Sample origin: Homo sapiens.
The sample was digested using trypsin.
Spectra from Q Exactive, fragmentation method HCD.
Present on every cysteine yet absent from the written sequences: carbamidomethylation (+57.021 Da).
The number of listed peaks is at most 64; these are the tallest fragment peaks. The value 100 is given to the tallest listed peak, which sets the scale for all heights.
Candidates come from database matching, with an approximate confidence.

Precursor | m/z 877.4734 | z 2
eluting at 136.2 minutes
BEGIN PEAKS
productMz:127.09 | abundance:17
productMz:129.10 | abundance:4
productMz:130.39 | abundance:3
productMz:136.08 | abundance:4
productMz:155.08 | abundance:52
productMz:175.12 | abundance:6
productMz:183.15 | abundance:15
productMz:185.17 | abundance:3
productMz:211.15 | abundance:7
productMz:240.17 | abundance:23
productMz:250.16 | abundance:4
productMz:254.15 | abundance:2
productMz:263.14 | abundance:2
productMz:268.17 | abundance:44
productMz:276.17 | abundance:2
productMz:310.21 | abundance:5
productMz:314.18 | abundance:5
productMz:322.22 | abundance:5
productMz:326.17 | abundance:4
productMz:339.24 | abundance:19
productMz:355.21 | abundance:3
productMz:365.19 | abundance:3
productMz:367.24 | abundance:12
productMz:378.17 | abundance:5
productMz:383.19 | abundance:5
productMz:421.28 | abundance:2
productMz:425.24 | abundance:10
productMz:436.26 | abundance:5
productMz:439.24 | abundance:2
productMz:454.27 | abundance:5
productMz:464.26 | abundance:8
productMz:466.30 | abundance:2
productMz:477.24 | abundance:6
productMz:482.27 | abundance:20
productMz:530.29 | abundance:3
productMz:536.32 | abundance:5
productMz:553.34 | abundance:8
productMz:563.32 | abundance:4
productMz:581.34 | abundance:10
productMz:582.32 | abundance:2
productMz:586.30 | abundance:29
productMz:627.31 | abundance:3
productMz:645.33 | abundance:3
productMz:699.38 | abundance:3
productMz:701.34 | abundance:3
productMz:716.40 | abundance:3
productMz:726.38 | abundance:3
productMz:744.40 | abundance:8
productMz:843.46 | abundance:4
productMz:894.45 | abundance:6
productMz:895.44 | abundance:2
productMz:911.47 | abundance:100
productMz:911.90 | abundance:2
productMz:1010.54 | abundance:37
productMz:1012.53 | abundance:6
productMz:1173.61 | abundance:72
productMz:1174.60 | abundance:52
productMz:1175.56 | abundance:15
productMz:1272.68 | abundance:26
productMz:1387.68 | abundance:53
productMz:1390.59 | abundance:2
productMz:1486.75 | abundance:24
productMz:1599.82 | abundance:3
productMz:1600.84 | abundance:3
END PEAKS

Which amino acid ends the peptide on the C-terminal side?
Arginine (R).

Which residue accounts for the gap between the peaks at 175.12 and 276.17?
Delta = 101.05; match: threonine (T) (residue mass 101.05).

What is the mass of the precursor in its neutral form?
By the relation M = (m/z − 1.00728) × 2, M is 1752.932 Da.

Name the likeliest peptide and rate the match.
* GPIVDVYVPLDFYTR: 99%

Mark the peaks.
175.12: y1
276.17: y2
586.30: y4
911.47: y7
1010.54: y8
1173.61: y9
1272.68: y10
155.08: b2
268.17: b3
367.24: b4
482.27: b5
581.34: b6
744.40: b7
843.46: b8
894.45: y7-NH3
250.16: b3-H2O
464.26: b5-H2O
563.32: b6-H2O
726.38: b7-H2O
127.09: a2
240.17: a3
339.24: a4
454.27: a5
553.34: a6
716.40: a7
183.15: int(PI-CO)
211.15: int(PI)
263.14: int(VY)
310.21: int(PIV)
314.18: int(VDV)
326.17: int(PLD)
378.17: int(DVY)
425.24: int(PIVD)
477.24: int(VDVY)
136.08: imm Y

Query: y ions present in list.
y1, y2, y4, y7, y8, y9 and y10.

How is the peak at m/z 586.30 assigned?
The annotation at m/z 586.30 is y4, which stands for the last 4 residues (FYTR), charge 1+.